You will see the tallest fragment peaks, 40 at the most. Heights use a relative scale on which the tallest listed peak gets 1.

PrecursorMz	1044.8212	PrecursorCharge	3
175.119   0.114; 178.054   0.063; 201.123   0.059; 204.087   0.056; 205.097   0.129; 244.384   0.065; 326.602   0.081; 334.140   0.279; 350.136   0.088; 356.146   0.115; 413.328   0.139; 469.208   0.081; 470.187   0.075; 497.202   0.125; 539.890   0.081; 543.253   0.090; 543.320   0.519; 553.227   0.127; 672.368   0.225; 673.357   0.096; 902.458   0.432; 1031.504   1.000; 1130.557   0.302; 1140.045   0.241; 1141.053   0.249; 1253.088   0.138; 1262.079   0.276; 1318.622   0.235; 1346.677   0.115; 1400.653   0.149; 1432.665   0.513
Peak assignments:
| m/z | ion |
|---|---|
| 175.119 | y1 +R |
| 543.320 | y5 |
| 672.368 | y6 +E |
| 902.458 | y8 +TE |
| 1031.504 | y9 +E |
| 1130.557 | y10 +V |
| 1140.045 | y19++ |
| 1262.079 | y21++ +ED |
| 1318.622 | y22++ +I |
| 205.097 | b2 +FG |
| 334.140 | b3 +E |
| 497.202 | b4 +Y |
| 1432.665 | b11 |
| 1400.653 | b23++ |
| 1253.088 | y21-H2O++ |
| 469.208 | a4 |
| 201.123 | internal TV |
| 350.136 | internal GEY |
| 356.146 | internal PEE |
| 470.187 | internal PEEN |
Possible identities:
#1 FGEYIEDFRFQPEENTVETEEPLSAR (prob. 99%)
Molecular formula: C139H202N34O49
Precursor error: +1.8 ppm
Backbone bonds with an ion: 13 of 25
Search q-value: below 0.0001
Protein: GRAM domain-containing protein 4 (Gramd4, Q8CB44)
Observed mass: 3131.442 Da
Stretches of unproven order: F1-G2, E6-D7, F8-Q11, P12-T16, T19-E20, P22-L23, S24-A25

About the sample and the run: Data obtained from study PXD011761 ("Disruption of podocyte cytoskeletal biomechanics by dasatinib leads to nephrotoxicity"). The specimen is from Mus musculus. Sample conditions: strain: conditionally immortalized mouse podocyte line; material: differentiated podocytes (cultured cells); treatment: dasatinib; dose: 2 µM; time: 1 h treatment; extract: phosphotyrosine immunoprecipitation, in-gel trypsin digest. Peptides were generated by digestion with trypsin. Tandem mass spectra were obtained on Q Exactive.